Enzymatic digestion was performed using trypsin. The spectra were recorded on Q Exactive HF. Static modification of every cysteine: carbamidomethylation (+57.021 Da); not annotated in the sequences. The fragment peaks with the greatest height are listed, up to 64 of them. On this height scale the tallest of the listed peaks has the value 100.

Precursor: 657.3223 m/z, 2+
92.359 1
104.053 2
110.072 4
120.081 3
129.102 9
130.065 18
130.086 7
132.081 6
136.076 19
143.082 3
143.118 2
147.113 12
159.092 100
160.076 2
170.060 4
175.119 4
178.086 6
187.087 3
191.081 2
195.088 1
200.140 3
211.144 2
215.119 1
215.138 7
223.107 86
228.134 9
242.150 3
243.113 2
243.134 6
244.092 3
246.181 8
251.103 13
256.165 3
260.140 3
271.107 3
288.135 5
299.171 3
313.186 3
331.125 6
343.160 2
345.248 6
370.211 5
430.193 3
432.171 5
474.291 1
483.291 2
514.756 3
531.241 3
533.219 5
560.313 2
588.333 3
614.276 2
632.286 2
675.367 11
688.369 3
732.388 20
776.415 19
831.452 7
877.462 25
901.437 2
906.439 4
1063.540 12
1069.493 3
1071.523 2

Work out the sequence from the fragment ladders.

The precursor, m/z 657.3223 with charge state 2+, has neutral mass 1312.630 Da.

y ladder (C-terminus first), start = water + proton (19.018):
y1 147.113: +128.095 = K
y2 246.181: +99.068 = V
y3 345.248: +99.067 = V
y4 474.291: +129.043 = E
y5 588.333: +114.042 = N
y6 675.367: +87.034 = S
y7 776.415: +101.048 = T
y8 877.462: +101.047 = T
y9 1063.540: +186.078 = W
End of the y ladder to MH+: 250.10 = a gap that could be S + Y

Partial sequence: [gap 250.10]WTTSNEVVK.

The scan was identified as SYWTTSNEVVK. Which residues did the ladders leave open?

250.10 Da is SY, whose residues add up to 250.095.
The whole peptide comes to 1312.630 Da, against 1312.630 measured.

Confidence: very high, 99%
Assignments:
mz,ion
129.102,y1-H2O
130.086,y1-NH3
136.076,Y immonium
147.113,y1
159.092,W immonium
223.107,a2
244.092,NE internal
246.181,y2
251.103,b2
260.140,WT-CO internal
288.135,WT internal
331.125,SNE internal
343.160,NEV internal
345.248,y3
430.193,SNEV internal
432.171,TSNE internal
474.291,y4
588.333,y5
675.367,y6
776.415,y7
877.462,y8
1063.540,y9